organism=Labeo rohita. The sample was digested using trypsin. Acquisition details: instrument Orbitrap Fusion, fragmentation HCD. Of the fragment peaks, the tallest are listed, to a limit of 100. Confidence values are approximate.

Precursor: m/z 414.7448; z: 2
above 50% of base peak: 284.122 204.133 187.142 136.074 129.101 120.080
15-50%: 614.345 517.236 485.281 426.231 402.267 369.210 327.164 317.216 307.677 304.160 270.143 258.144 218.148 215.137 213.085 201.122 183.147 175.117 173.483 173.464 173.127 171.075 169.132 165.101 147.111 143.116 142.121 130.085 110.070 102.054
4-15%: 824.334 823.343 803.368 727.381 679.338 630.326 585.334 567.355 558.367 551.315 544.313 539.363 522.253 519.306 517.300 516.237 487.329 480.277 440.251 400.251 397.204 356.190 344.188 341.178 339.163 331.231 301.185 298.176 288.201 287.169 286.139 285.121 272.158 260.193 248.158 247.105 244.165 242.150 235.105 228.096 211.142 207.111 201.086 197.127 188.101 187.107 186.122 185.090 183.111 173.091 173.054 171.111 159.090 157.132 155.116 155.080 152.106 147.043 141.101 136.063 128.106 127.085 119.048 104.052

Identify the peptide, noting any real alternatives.
LTPDAIAK
Confidence: almost certain

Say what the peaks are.
- 147.111: y1
- 218.148: y2
- 331.231: y3
- 402.267: y4
- 614.345: y6
- 307.677: y6++
- 215.137: b2
- 129.101: y1-H2O
- 130.085: y1-NH3
- 201.122: y2-NH3
- 197.127: b2-H2O
- 187.142: a2
- 284.122: PDA internal
- 397.204: PDAI internal

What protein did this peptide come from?
RNA transcription, translation and transport factor protein (ROHU_011375, A0A498LP40), residues 162 to 169.

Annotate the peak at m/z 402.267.
The ion y4 gives the peak at m/z 402.267; it corresponds to the last 4 residues (AIAK), charge 1+.